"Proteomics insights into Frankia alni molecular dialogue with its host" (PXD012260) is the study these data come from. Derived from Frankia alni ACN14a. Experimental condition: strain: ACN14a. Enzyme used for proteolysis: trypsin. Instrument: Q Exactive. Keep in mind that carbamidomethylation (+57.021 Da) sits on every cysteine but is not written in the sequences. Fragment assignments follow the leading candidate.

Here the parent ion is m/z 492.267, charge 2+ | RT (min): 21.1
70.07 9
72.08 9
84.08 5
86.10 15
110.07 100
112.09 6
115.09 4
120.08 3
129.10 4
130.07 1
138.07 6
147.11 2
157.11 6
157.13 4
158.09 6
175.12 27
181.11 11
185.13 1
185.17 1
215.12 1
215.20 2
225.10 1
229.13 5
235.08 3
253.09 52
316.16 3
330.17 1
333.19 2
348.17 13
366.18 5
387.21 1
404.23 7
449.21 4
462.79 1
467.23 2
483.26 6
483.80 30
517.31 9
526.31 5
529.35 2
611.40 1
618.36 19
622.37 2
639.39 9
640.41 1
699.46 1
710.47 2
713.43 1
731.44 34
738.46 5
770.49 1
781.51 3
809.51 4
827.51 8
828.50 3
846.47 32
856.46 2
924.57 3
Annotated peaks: 110.07 immonium H, 253.09 b2, 731.44 y7, 846.47 y8, 175.12 y1, 618.36 y6, 86.10 immonium L/I, 348.17 b3-H2O, 517.31 y5, 404.23 y4, 157.11 y1-H2O, 158.09 y1-NH3, 112.09 immonium R-NH3, 366.18 b3, 157.13 LA-CO internal, 449.21 b4-H2O, 235.08 b2-H2O, 316.16 y3-NH3, 467.23 b4, 333.19 y3, 330.17 DLT internal, 225.10 a2, 713.43 y7-H2O, 185.13 LA internal, 215.12 y2-NH3
Candidate: HDLTLATGR (confidence 99%)
Mods: none; Elemental formula: C41H70N14O14; Bond coverage: 7 of 8; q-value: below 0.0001; Order not shown by the fragments: T7-G8
Apparently also in the isolation window: RGAAVALVAR [z=2] - 526.31 b6, 529.35 y5, 639.39 b7, 699.46 y7, 738.46 b8, 770.49 y8, 809.51 b9, 827.51 y9